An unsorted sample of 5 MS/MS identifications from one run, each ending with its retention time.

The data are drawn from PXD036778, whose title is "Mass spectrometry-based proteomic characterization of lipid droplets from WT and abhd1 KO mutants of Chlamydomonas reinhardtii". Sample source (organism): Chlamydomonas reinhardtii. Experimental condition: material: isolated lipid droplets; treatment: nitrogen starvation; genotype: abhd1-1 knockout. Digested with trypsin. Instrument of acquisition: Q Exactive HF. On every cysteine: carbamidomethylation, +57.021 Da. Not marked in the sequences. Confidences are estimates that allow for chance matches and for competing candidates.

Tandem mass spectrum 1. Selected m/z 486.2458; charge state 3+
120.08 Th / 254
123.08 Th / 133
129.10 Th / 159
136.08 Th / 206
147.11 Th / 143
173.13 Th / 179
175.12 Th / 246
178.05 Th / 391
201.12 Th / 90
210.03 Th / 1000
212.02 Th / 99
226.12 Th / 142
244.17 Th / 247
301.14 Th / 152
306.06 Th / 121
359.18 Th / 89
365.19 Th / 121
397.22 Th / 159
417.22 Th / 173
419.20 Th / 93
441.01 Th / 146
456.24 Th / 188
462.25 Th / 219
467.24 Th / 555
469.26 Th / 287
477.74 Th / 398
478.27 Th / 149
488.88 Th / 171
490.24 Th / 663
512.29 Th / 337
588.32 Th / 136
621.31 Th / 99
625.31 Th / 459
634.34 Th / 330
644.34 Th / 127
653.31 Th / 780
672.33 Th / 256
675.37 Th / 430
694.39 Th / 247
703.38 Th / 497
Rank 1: RDFAYTPQISMK (0.99)
Interpreted peaks:
120.08 → immonium F
129.10 → y1-H2O
136.08 → immonium Y
147.11 → y1
365.19 → y3
419.20 → b3
462.25 → a4
478.27 → y4
490.24 → b4
588.32 → y5-H2O
625.31 → a5
653.31 → b5
703.38 → y6
RT (min): 69.9

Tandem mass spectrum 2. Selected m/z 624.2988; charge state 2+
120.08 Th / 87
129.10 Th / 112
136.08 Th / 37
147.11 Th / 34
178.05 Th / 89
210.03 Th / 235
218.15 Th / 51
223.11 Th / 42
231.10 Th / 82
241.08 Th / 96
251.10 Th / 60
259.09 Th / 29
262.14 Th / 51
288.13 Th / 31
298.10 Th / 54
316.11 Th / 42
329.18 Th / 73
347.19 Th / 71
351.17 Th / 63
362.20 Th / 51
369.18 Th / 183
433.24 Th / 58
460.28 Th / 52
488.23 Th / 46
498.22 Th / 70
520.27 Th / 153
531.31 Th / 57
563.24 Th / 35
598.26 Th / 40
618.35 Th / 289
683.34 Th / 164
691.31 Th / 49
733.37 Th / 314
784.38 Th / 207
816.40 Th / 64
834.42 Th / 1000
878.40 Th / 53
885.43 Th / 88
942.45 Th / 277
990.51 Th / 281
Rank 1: GTFGTTYSATNK (0.99)
Interpreted peaks:
120.08 → immonium F
129.10 → y1-H2O
136.08 → immonium Y
147.11 → y1
288.13 → b3-H2O
362.20 → y3
433.24 → y4
520.27 → y5
683.34 → y6
784.38 → y7
885.43 → y8
942.45 → y9
RT (min): 34.9

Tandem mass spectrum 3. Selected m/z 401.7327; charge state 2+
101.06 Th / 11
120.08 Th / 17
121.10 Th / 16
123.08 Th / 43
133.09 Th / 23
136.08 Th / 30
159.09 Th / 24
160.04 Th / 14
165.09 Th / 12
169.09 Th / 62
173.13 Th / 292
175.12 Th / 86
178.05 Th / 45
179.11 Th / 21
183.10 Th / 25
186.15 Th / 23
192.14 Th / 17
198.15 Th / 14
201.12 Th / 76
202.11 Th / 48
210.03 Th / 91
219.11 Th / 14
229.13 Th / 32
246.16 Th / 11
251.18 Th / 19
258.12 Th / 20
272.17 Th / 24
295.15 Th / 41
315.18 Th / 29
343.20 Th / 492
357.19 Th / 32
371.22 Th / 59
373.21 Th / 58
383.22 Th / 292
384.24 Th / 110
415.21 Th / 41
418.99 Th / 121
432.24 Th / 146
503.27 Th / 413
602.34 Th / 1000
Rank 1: SIVAWAR (0.99)
Interpreted peaks:
159.09 → immonium W
173.13 → a2
175.12 → y1
201.12 → b2
229.13 → y2-NH3
246.16 → y2
258.12 → internal AW
357.19 → internal VAW
415.21 → y3-NH3
432.24 → y3
503.27 → y4
602.34 → y5
RT (min): 59.5

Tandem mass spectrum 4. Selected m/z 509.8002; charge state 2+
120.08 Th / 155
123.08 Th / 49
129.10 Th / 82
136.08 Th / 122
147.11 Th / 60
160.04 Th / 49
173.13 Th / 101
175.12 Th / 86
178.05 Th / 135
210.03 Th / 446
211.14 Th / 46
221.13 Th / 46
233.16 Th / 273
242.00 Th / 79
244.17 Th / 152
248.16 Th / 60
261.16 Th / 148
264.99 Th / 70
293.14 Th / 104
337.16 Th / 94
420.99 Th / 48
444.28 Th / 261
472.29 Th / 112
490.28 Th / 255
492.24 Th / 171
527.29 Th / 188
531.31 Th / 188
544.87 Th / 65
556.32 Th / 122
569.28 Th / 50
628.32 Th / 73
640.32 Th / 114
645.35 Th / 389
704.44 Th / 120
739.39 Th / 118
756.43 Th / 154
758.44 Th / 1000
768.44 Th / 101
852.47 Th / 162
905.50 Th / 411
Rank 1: LFLNSPVTK (0.99)
Interpreted peaks:
120.08 → immonium F
129.10 → y1-H2O
147.11 → y1
233.16 → a2
248.16 → y2
261.16 → b2
444.28 → y4
531.31 → y5
628.32 → y6-NH3
645.35 → y6
758.44 → y7
905.50 → y8
RT (min): 70.2

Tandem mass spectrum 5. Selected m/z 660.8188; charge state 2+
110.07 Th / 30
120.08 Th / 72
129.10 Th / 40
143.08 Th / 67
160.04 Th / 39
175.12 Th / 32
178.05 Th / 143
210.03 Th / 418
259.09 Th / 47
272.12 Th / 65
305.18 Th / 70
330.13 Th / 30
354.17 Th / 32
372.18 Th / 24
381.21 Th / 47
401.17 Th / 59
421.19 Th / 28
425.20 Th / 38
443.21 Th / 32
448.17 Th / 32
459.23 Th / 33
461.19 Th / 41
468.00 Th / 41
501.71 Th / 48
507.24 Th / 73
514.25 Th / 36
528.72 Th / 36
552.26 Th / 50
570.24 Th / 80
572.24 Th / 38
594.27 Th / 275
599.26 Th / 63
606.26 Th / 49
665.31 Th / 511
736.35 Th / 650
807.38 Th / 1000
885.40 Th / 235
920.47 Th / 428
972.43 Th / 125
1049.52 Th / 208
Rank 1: AAEELAAASSDSAK (0.99)
Interpreted peaks:
129.10 → y1-H2O
143.08 → b2
259.09 → internal EE
272.12 → b3
305.18 → y3
330.13 → internal AEE
354.17 → internal EEL-H2O
372.18 → internal EEL
401.17 → b4
443.21 → internal AEEL
507.24 → y5
514.25 → b5
665.31 → y7
736.35 → y8
807.38 → y9
920.47 → y10
1049.52 → y11
RT (min): 27.5